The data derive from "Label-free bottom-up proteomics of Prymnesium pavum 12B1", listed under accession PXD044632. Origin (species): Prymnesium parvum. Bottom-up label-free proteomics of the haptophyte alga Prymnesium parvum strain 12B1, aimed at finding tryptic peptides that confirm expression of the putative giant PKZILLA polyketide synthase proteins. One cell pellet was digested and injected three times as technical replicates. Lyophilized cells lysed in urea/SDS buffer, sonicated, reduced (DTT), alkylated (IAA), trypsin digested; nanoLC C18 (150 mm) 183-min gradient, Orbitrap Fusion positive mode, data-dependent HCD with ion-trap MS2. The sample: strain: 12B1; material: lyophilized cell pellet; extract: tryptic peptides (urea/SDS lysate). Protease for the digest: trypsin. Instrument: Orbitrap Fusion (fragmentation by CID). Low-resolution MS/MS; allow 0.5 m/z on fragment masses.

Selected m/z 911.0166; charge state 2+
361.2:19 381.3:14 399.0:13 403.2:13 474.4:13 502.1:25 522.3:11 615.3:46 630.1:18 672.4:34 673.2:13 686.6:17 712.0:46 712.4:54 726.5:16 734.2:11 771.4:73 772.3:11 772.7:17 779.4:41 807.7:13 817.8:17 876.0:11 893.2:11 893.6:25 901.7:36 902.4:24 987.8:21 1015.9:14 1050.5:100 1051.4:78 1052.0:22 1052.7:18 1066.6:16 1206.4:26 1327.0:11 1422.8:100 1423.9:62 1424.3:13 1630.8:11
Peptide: APTEPPEVVAALTLATLK (0.90)
Modified residues: none | Error: -6.0 ppm | Explained intensity: 27% | Bond coverage: 4 of 17 | Source protein: fructose-bisphosphate aldolase (AB1Y20_017193, A0AB34IAX9) | Order not shown by the fragments: P2-E4, E7-A15, T16-K18
Marked peaks: 361.2 [y3] | 381.3 [b4-18] | 399.0 [b4] | 615.3 [y12^2] | 712.0 [y14^2] | 876.0 [y17^2] | 1422.8 [y14] | 1423.9 [y14 isotope]